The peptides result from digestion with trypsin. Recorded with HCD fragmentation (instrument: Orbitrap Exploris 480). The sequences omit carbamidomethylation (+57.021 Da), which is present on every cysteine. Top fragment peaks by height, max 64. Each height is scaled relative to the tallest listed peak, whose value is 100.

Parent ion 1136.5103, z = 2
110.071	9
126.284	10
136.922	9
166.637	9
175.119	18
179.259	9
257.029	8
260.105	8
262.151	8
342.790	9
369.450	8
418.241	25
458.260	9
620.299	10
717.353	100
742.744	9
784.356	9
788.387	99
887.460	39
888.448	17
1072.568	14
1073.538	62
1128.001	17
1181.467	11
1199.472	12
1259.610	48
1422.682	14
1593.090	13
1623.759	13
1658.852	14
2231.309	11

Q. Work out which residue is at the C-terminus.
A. Residue: arginine (R).

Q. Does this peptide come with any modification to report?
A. Modifications to report: none.

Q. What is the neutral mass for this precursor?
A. The m/z less the proton mass (1.00728), all multiplied by 2, is 2271.006 Da.

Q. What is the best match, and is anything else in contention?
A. ATTCSQSNYWWVAPSDKDR (very strong, 99%)

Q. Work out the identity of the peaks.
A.
175.119	y1
418.241	y3
620.299	y5
717.353	y6
788.387	y7
887.460	y8
1073.538	y9
1128.001	precursor-17^2+
1181.467	b10-18
1199.472	b10
1259.610	y10
1422.682	y11
1623.759	y13

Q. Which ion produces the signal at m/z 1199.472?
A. Peak at m/z 1199.472, assigned b10: the first 10 residues (ATTCSQSNYW), charge 1+.

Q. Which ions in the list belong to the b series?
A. b10.

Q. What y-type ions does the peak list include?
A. y1, y3, y5, y6, y7, y8, y9, y10, y11 and y13.